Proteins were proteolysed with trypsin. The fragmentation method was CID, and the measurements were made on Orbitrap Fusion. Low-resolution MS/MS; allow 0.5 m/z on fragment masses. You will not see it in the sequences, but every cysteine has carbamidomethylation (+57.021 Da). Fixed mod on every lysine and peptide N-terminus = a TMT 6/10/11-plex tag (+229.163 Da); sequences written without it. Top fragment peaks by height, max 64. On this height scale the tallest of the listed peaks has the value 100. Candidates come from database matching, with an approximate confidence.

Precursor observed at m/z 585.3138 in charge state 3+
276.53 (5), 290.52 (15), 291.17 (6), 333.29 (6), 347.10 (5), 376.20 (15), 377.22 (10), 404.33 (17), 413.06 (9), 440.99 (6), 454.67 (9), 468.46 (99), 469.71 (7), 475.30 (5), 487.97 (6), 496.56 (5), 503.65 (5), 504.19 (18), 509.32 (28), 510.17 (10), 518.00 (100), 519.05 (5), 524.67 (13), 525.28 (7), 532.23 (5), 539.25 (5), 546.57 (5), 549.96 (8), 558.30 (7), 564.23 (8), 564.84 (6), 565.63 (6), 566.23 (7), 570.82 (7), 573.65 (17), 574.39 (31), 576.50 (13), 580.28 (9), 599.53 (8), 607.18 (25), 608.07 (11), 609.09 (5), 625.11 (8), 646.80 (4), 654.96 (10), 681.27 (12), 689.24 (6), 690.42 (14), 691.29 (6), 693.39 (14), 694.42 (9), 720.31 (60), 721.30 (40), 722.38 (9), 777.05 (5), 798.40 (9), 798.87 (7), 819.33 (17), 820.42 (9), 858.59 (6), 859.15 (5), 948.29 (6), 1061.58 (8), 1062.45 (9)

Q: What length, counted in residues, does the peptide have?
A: Length: 13 residues.

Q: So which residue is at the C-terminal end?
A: Arginine (R)

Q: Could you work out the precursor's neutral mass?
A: 1752.920 Da, which is the difference m/z − 1.00728 multiplied by 3.

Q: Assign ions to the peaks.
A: {"377.22": "y3", "607.18": "y5", "720.31": "y6", "819.33": "y7", "1061.58": "y9", "580.28": "b3", "693.39": "b4", "404.33": "b5 2+", "468.46": "b6 2+", "518.00": "b7 2+", "574.39": "b8 2+", "608.07": "y5 isotope", "820.42": "y7 isotope"}

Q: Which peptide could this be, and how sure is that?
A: HNVINQVIDDMAR
Match confidence: almost certain, 99%
Alternatives: -

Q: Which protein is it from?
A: Probable HTH-type transcriptional regulator LgoR (lgoR, P39399), residues 9 to 21.